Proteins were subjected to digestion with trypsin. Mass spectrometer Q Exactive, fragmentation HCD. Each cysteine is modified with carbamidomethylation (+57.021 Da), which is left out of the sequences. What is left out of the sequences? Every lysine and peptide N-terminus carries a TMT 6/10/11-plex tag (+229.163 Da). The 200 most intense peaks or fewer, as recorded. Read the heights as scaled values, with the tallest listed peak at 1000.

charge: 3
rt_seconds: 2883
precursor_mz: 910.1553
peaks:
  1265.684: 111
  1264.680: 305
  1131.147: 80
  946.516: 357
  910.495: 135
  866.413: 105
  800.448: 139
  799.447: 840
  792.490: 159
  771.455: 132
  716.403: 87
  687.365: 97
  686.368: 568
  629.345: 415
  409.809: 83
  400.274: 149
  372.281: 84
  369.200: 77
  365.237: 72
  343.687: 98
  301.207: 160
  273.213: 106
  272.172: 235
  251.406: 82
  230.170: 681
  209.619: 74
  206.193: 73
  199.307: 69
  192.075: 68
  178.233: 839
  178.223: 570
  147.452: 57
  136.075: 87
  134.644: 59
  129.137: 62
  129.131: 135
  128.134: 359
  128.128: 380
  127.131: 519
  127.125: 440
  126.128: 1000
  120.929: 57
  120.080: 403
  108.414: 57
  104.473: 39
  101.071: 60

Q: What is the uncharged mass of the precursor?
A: The m/z less the proton mass (1.00728), all multiplied by 3, is 2727.444 Da.

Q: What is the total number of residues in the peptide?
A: The peptide has 19 residues.

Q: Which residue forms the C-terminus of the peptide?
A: Residue: arginine (R).

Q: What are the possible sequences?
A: AVNDGLFNQYISQQEYKPR
Assignment confidence: very high
Not ruled out: -

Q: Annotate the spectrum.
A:
* 101.07 = Q immonium
* 120.08 = F immonium
* 126.13 = reporter
* 127.13 = reporter
* 127.13 = reporter
* 128.13 = reporter
* 128.13 = reporter
* 129.13 = reporter
* 129.14 = reporter
* 136.08 = Y immonium
* 230.17 = cleaved tag
* 272.17 = y2+
* 273.21 = a1+
* 301.21 = b1+
* 372.28 = a2+
* 400.27 = b2+
* 629.35 = b4+
* 686.37 = b5+
* 687.37 = b5+ iso1
* 771.46 = a6+
* 792.49 = y4+
* 799.45 = b6+
* 800.45 = b6+ iso1
* 946.52 = b7+
* 1264.68 = y8+
* 1265.68 = y8+ iso1